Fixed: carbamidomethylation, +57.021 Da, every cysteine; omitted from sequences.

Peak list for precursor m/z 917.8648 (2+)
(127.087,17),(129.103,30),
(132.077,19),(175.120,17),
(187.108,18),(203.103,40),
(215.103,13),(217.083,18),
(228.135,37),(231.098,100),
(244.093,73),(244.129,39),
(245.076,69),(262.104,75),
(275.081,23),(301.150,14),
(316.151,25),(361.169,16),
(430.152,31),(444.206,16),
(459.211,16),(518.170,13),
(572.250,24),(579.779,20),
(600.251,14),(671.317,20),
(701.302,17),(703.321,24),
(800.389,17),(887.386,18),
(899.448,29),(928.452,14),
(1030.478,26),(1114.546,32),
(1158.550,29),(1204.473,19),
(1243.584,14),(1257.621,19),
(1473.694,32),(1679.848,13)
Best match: NCQDIDECVTGIHNC (prob. 90%)
Modifications: only the fixed ones; Error: +3.8 ppm; Bond coverage: 6 of 14; Source protein: Fibulin-1 (FBLN1, P23142); Location: 522-536; Neutral mass: 1833.715 Da; Cleavage: one end was not made by the enzyme; Residues the ladder does not order: N1-C2, Q3-D4, D6-V9, G11-I12, H13-C15
Fragment annotation:
| m/z | ion |
|---|---|
| 430.152 | y3 +HNC |
| 600.251 | y5 +GI |
| 701.302 | y6 +T |
| 1204.473 | y10 |
| 275.081 | b2 +NC |
| 518.170 | b4 +QD |

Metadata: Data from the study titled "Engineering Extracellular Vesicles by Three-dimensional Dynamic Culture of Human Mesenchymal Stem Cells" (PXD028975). The analysed material came from Homo sapiens. Sample conditions: strain: primary bone marrow mesenchymal stem cells; material: extracellular vesicles from conditioned medium; treatment: 3D dynamic aggregate culture; medium: alpha-MEM with 10% EV-depleted fetal bovine serum; extract: PEG precipitation, S-trap digest, high pH reversed-phase fractionation. The peptides result from digestion with trypsin. The mass spectrometer used for acquisition was Q Exactive HF.